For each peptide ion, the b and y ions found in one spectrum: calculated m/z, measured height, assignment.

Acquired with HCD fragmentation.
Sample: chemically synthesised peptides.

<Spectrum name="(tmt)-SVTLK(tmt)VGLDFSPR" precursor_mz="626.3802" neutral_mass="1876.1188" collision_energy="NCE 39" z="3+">
<mass>890.47 803.48 791.40 780.97 759.97 731.43 686.43 680.91 630.40 628.92 624.37 572.38 543.87 517.32 506.27 494.33 416.27 359.20 317.20 272.17 175.12</mass>
<height>7 13 9 6 15 8 100 4 12 10 6 12 19 29 90 37 9 8 15 13 33</height>
<label>"y8" "b11(2+)" "y7" "y12(2+)" "b10(2+)" "y11(2+)" "b9(2+)" "y10(2+)" "b4" "b8(2+)" "y9(2+)" "b7(2+)" "b6(2+)" "b3" "y4" "b5(2+)" "b2" "y3" "b1" "y2" "y1"</label>
</Spectrum>

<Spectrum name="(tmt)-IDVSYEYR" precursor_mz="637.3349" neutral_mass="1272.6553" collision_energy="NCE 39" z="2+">
<mass>936.49 931.42 816.39 807.45 717.32 644.38 630.29 557.35 467.22 458.28 343.25 338.18 175.12</mass>
<height>30 13 35 18 6 37 4 18 2 55 16 100 47</height>
<label>"b6" "y7" "y6" "b5" "y5" "b4" "y4" "b3" "y3" "b2" "b1" "y2" "y1"</label>
</Spectrum>

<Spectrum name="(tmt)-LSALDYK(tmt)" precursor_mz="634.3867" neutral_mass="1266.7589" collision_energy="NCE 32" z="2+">
<mass>925.52 892.50 838.49 767.45 729.43 654.37 614.41 539.34 501.32 430.29 376.28 343.25</mass>
<height>47 8 12 13 82 20 14 100 18 18 15 37</height>
<label>"y6" "b6" "y5" "y4" "b5" "y3" "b4" "y2" "b3" "b2" "y1" "b1"</label>
</Spectrum>

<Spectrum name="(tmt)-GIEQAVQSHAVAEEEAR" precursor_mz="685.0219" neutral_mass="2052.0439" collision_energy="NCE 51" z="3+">
<mass>1042.57 1011.49 955.54 874.43 827.48 803.39 728.41 704.32 657.38 633.28 529.32 504.24 400.28 375.20 287.19 246.16 188.10 175.12</mass>
<height>1 1 4 7 11 6 51 7 97 3 100 8 54 9 42 35 1 38</height>
<label>"b8" "y9" "b7" "y8" "b6" "y7" "b5" "y6" "b4" "y5" "b3" "y4" "b2" "y3" "b1" "y2" "y3(2+)" "y1"</label>
</Spectrum>

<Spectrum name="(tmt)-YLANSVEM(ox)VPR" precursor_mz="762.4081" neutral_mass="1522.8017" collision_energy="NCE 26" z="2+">
<mass>1153.58 1131.58 1018.50 1006.54 947.46 877.50 691.40 647.32 577.35 518.28 506.32 393.23 272.17 175.12</mass>
<height>23 49 42 79 37 20 39 43 33 53 100 97 52 53</height>
<label>"b8" "y10" "y9" "b7" "y8" "b6" "b4" "y5" "b3" "y4" "b2" "b1" "y2" "y1"</label>
</Spectrum>